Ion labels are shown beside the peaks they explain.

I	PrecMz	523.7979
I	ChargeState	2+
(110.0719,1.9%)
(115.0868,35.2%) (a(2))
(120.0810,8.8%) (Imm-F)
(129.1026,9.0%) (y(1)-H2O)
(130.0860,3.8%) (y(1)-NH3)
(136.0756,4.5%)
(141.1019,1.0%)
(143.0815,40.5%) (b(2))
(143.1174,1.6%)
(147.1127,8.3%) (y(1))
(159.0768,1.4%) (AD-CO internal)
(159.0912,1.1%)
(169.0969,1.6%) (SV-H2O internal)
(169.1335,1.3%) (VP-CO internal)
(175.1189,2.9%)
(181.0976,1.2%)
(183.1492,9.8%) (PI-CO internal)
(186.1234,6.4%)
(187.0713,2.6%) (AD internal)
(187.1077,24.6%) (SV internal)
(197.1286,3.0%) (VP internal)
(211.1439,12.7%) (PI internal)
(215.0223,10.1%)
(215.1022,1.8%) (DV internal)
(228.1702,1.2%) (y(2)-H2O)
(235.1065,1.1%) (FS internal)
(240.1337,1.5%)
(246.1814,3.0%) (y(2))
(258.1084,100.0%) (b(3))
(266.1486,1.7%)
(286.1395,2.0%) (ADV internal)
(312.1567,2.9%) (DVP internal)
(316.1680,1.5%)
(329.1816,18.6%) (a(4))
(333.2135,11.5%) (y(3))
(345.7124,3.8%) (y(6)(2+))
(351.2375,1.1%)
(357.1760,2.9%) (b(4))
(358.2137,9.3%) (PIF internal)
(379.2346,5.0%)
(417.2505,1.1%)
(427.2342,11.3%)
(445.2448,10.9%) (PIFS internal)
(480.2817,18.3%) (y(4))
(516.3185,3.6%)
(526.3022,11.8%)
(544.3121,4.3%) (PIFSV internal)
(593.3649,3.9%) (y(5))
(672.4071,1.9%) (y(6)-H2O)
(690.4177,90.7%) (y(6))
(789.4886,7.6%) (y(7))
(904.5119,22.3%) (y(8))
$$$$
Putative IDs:
1. AADVPIFSVK: 0.99
PTMs: none
Formula: C49H79N11O14
Calculated mass: 1045.5808 Da
Precursor mass error: +0.4 ppm
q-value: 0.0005
Protein match: Uncharacterized protein (LOC100845393, I1ICZ4)
Residues: 373-382
Organism: Brachypodium distachyon

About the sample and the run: The sample was sourced from Brachypodium distachyon. Co-IP eluates run briefly on 12.5% SDS-PAGE, excised as single band, reduced, alkylated, in-gel trypsin digested; nanoLC on C18 PepMap 25 cm, 30 min gradient; Q Exactive HF-X top-15 DDA with HCD. Recorded for this sample: material: leaf; health: healthy; extract: co-immunoprecipitation eluate, in-gel trypsin digest. The protease here was trypsin. Processing: isotope clusters collapsed and converted to charge 1; other peaks left as measured.